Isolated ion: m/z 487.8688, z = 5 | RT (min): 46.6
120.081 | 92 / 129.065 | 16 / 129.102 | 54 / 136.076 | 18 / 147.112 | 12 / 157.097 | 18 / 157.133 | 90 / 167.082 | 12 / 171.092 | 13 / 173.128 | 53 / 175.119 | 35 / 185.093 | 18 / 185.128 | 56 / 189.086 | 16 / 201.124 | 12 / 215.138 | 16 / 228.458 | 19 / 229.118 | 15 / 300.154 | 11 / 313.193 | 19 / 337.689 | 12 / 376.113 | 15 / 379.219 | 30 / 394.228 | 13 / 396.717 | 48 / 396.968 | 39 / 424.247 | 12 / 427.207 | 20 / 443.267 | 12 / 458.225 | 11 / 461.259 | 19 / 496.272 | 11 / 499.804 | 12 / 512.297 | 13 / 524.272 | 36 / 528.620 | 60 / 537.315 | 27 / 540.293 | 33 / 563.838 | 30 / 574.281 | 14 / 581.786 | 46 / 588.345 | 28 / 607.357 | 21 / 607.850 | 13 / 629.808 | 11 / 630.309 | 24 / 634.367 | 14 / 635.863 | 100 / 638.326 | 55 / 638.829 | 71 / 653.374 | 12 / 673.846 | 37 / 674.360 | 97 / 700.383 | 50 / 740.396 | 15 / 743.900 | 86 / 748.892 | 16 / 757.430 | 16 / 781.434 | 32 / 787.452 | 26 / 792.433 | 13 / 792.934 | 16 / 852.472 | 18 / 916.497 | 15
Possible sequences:
1) FAAHLIAGAPSEGSGALKPELSRR (very strong)
Monoisotopic mass: 2434.3081 Da
Backbone bonds with an ion: 14 of 23
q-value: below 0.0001
From protein: Nucleolar complex protein 3 homolog (NOC3L, Q8WTT2)
Species: Homo sapiens
Order not shown by the fragments: F1-H4, A7-G8, G15-A16, P19-R23
Labelled peaks:
120.081 | 92 imm F / 129.065 | 16 ? / 129.102 | 54 ? / 136.076 | 18 ? / 147.112 | 12 ? / 157.097 | 18 ? / 157.133 | 90 ? / 167.082 | 12 ? / 171.092 | 13 ? / 173.128 | 53 ? / 175.119 | 35 y1 / 185.093 | 18 ? / 185.128 | 56 ? / 189.086 | 16 ? / 201.124 | 12 ? / 215.138 | 16 ? / 228.458 | 19 ? / 229.118 | 15 ? / 300.154 | 11 ? / 313.193 | 19 ? / 337.689 | 12 ? / 376.113 | 15 ? / 379.219 | 30 y6²⁺ / 394.228 | 13 ? / 396.717 | 48 ? / 396.968 | 39 ? / 424.247 | 12 y12³⁺ / 427.207 | 20 b4 / 443.267 | 12 y7²⁺ / 458.225 | 11 ? / 461.259 | 19 ? / 496.272 | 11 y14³⁺ / 499.804 | 12 y8²⁺ / 512.297 | 13 a5 / 524.272 | 36 ? / 528.620 | 60 y15³⁺ / 537.315 | 27 ? / 540.293 | 33 b5 / 563.838 | 30 y10²⁺ / 574.281 | 14 ? / 581.786 | 46 ? / 588.345 | 28 ? / 607.357 | 21 y11²⁺ / 607.850 | 13 ? / 629.808 | 11 ? / 630.309 | 24 ? / 634.367 | 14 ? / 635.863 | 100 y12²⁺ / 638.326 | 55 ? / 638.829 | 71 ? / 653.374 | 12 b6 / 673.846 | 37 ? / 674.360 | 97 ? / 700.383 | 50 y13²⁺ / 740.396 | 15 y6-NH3 / 743.900 | 86 y14²⁺ / 748.892 | 16 ? / 757.430 | 16 y6 / 781.434 | 32 b8 / 787.452 | 26 ? / 792.433 | 13 y15²⁺ / 792.934 | 16 y15²⁺ M+1 / 852.472 | 18 b9 / 916.497 | 15 ?

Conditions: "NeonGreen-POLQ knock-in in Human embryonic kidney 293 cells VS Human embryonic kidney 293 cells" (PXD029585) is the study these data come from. The sample originates from Homo sapiens. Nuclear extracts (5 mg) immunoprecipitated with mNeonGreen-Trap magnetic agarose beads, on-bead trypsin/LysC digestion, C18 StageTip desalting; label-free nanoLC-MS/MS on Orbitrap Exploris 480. The sample: strain: HEK-293T; material: nuclear extract; extract: mNeonGreen-Trap immunoprecipitation. Protein digestion was performed with trypsin. For these measurements the instrument was Orbitrap Exploris 480 and fragmentation was done by HCD.